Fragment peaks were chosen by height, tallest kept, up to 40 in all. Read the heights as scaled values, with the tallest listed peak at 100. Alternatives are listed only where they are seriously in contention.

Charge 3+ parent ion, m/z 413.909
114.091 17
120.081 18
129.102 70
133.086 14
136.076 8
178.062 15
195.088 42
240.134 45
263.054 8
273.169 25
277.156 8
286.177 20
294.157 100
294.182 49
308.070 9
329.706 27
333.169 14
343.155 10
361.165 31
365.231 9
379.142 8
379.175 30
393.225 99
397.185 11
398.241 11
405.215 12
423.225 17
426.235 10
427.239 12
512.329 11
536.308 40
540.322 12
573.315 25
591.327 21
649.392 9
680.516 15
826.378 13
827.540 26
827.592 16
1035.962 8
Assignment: GHVVPTILEKF, 99%
Modified residues: none; Theoretical neutral mass: 1238.7023 Da; Explained intensity: 48%; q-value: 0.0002; Protein: Cytoskeleton-associated protein 5 (CKAP5, Q14008); Organism: Homo sapiens; Observed mass: 1238.705 Da
Ion assignments:
120.081	Imm-F
195.088	b2
277.156	y2-17
294.157	b3
294.182	y2
365.231	a4
393.225	b4
405.215	y3-18
423.225	y3
536.308	y4
573.315	b6-18
591.327	b6
649.392	y5

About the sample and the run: Taxonomy: Homo sapiens. The peptides went into the measurement without being digested by a protease. Spectra were acquired on Orbitrap Ascend.